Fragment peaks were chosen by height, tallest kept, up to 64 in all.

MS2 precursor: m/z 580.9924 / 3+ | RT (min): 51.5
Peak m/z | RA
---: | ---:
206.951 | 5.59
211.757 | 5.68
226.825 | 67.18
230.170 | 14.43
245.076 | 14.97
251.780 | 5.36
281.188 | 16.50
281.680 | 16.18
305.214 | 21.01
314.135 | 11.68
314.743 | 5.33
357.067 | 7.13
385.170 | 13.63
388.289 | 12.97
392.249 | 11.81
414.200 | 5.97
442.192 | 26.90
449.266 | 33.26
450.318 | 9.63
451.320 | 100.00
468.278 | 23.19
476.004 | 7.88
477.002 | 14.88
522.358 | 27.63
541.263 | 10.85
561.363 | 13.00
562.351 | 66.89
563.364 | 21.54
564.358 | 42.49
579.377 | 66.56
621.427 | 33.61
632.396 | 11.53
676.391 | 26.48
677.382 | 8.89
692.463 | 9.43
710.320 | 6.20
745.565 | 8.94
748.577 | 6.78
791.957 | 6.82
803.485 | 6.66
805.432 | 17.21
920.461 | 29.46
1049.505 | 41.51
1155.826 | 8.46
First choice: [TMTpro]-SGLNEDEIQK[TMTpro]
ID confidence: 99%
Theoretical neutral mass: 1739.9551 Da; Matched intensity: 52%; Bond coverage: 9 of 9; Neutral mass: 1739.955 Da; Cleavage: one end was not made by the enzyme; Order taken from the database: none
Peaks accounted for:
245.076  internal-ED
281.680  y2-NH3²⁺
305.214  whole tag
392.249  b1
414.200  internal-GLNE
449.266  b2
451.320  y1
561.363  y2-H2O
562.351  b3
579.377  y2
676.391  b4
692.463  y3
803.485  y4-H2O
805.432  b5
920.461  b6
1049.505  b7

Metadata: Protease for the digest: trypsin. MS instrument: Orbitrap Fusion Lumos.